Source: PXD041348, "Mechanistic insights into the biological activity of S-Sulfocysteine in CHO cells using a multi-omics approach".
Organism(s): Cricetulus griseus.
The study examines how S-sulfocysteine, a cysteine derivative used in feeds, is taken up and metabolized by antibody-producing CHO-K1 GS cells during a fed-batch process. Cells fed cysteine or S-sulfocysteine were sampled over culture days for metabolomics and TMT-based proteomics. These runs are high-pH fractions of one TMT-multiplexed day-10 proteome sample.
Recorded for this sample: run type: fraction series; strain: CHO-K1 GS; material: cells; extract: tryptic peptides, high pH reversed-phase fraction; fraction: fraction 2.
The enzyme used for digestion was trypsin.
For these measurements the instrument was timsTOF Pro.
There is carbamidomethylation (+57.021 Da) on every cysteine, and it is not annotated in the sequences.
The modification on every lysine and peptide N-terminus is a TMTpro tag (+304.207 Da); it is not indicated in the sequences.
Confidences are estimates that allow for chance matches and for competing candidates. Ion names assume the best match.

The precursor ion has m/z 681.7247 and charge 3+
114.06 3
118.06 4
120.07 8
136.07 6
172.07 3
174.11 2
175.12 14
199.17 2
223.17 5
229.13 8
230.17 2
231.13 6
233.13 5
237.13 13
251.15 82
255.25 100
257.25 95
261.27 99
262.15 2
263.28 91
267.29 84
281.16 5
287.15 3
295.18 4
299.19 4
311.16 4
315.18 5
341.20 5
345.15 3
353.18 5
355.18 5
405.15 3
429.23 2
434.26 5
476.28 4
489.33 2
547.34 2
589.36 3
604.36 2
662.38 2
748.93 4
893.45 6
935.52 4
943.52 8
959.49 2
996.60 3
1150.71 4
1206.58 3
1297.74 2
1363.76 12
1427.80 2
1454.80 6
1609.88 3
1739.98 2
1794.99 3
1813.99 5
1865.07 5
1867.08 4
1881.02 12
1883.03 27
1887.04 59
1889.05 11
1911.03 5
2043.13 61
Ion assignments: y1 +R (175.12), y2 +S (262.15), y4 +LT (476.28), y5 +I (589.36), y7 +KE (1150.71), y11(2+) (748.93), y12 +I (1609.88), b1 +E (434.26), b2 +I (547.34), b3 +G (604.36), b6 +SSD (893.45), b8 +KE (1454.80)
Peptide: EIGSSDKEILTSR
Confidence: high
Calculated monoisotopic mass: 2042.1505 Da
Error: +0.9 ppm
Intensity explained: 6%
Measured neutral mass: 2042.152 Da